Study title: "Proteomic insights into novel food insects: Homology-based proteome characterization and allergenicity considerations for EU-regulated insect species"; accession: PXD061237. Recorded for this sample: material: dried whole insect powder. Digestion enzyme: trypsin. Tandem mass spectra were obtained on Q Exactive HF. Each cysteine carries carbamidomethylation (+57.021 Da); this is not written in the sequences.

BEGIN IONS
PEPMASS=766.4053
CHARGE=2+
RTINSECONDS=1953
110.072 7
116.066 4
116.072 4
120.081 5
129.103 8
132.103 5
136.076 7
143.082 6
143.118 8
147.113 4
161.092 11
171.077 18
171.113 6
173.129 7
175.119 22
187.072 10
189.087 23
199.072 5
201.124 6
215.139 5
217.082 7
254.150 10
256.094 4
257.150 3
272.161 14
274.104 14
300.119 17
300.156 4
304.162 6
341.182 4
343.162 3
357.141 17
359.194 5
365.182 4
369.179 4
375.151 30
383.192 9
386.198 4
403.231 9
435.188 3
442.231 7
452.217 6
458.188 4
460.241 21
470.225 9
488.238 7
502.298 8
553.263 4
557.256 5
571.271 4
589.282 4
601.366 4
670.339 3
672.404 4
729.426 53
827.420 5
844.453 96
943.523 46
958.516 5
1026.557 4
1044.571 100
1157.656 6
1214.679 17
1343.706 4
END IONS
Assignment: TSEGITVDGAVVVER
Confidence in the match: 99%
Theoretical neutral mass: 1530.7890 Da | Mass error: +4.6 ppm | Explained intensity: 85% | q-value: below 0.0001 | Protein match: Apolipophorins (Q9U943) | Precursor neutral mass: 1530.796 Da
Fragment matches: 143.118 = int GI-CO, 161.092 = a2, 171.077 = b2-H2O, 171.113 = int GI, 173.129 = int TV-CO, 175.119 = y1, 187.072 = int EG, 189.087 = b2, 199.072 = int SE-H2O, 201.124 = int TV, 215.139 = int IT, 217.082 = int SE, 254.150 = int GIT-H2O, 256.094 = int SEG-H2O, 272.161 = int GIT, 274.104 = int SEG, 300.119 = b3-H2O, 300.156 = int EGI, 304.162 = y2, 343.162 = int VDGA, 357.141 = b4-H2O, 375.151 = b4, 403.231 = y3, 460.241 = a5, 470.225 = b5-H2O, 488.238 = b5, 502.298 = y4, 571.271 = b6-H2O, 589.282 = b6, 601.366 = y5, 670.339 = b7-H2O, 672.404 = y6, 729.426 = y7, 827.420 = y8-NH3, 844.453 = y8, 943.523 = y9, 1026.557 = y10-H2O, 1044.571 = y10, 1157.656 = y11, 1214.679 = y12